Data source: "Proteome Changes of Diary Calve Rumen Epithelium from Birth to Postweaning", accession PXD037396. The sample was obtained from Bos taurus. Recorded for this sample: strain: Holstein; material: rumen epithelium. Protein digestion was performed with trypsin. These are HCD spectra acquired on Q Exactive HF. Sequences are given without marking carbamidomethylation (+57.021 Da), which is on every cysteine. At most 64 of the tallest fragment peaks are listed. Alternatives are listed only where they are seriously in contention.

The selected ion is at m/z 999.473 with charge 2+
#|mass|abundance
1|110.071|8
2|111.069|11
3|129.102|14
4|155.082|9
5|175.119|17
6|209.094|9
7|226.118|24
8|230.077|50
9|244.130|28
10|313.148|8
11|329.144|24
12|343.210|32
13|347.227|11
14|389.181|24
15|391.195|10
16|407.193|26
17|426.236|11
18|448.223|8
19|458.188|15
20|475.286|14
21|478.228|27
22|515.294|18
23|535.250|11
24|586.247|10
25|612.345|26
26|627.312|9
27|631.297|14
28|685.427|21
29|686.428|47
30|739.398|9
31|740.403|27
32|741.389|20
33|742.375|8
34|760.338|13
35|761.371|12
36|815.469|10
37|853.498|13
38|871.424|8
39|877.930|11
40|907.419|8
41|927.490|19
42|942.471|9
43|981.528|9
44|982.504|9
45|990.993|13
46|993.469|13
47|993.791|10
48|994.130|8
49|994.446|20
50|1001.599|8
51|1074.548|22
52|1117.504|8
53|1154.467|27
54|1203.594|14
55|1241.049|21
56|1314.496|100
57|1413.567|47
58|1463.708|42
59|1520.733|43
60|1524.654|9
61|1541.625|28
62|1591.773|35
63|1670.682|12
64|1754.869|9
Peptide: DKYAGPYEFSVEHQSLK
Probability: 90%
Molecular formula: C91H132N22O29
Theoretical neutral mass: 1996.9531 Da
Explained intensity: 35%
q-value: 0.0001
Protein: Desmoglein 3 (DSG3, E1BM91)
Location: 518-534
Fragment annotation:
1520.733: y13
1463.708: y12
1591.773: y14
244.130: b2
478.228: b4
612.345: y5
407.193: b3
226.118: b2-H2O
389.181: b3-H2O
1074.548: y9
741.389: y6
927.490: y8
475.286: y4
1203.594: y10
129.102: y1-H2O
347.227: y3
535.250: b5
877.930: y15++
110.071: imm. H